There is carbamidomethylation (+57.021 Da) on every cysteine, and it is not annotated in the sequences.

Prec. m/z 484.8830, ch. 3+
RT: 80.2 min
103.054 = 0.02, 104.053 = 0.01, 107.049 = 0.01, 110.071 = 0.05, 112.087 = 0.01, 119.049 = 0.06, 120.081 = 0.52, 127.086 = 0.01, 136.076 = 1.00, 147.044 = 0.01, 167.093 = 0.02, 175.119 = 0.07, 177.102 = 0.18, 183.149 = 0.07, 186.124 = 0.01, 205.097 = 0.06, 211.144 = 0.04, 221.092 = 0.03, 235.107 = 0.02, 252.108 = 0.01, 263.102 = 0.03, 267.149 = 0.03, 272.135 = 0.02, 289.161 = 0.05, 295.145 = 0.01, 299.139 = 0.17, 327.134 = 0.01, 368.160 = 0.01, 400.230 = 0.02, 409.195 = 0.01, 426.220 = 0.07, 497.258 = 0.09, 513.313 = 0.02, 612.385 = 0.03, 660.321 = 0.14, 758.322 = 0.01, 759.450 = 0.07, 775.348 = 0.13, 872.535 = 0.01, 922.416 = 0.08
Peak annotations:
m/z 175.119: y1+ +R
m/z 289.161: y2+ +N
m/z 426.220: y3+ +H
m/z 497.258: y4+ +A
m/z 660.321: y5+ +Y
m/z 775.348: y6+ +D
m/z 922.416: y7+ +F
m/z 327.134: b2+ +YY
m/z 272.135: y2-NH3+
m/z 409.195: y3-NH3+
m/z 758.322: y6-NH3+
m/z 299.139: a2+
m/z 177.102: internal-GF-CO
m/z 205.097: internal-GF
m/z 221.092: internal-YG
m/z 235.107: internal-YA
m/z 252.108: internal-HN
m/z 263.102: internal-FD
m/z 267.149: internal-FF-CO
m/z 295.145: internal-FF
m/z 368.160: internal-YGF
m/z 110.071: immonium H
m/z 112.087: immonium R-NH3
m/z 120.081: immonium F
m/z 136.076: immonium Y
Candidate: YYGFFDYAHNR
Confidence: 99%
Formula: C70H85N17O18
Theoretical neutral mass: 1451.6258 Da
Mass error: +0.9 ppm
Matched intensity: 88%
Bond coverage: 8 of 10

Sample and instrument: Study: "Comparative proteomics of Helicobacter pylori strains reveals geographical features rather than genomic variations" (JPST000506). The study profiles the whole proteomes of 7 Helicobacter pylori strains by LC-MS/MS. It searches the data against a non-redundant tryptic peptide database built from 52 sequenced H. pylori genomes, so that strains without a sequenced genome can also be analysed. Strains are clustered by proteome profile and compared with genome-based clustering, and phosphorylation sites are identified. The sample: organism: Helicobacter pylori. Protein cleavage by trypsin.